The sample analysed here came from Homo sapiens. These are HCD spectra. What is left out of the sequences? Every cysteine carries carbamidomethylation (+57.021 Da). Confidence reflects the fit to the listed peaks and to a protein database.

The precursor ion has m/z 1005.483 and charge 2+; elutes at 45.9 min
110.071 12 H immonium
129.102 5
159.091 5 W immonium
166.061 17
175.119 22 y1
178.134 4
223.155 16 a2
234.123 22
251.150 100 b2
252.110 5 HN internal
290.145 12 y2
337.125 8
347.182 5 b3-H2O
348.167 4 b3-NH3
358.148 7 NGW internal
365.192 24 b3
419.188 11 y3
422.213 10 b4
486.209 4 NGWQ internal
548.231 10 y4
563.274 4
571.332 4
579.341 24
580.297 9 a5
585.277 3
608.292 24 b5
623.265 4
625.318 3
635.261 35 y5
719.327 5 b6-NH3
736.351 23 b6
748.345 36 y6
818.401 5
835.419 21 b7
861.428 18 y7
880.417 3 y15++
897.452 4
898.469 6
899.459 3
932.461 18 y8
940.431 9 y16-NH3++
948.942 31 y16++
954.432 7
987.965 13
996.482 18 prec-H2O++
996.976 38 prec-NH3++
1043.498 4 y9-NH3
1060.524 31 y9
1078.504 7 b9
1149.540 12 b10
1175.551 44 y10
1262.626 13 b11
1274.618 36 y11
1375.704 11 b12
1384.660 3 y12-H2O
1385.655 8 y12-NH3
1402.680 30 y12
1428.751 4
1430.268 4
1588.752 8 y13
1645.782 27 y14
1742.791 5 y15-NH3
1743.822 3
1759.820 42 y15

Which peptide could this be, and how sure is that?
LHNGWQVDQAILSEEDR, confident

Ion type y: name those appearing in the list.
y1, y2, y3, y4, y5, y6, y7, y8, y9, y10, y11, y12, y13, y14, y15 and y16.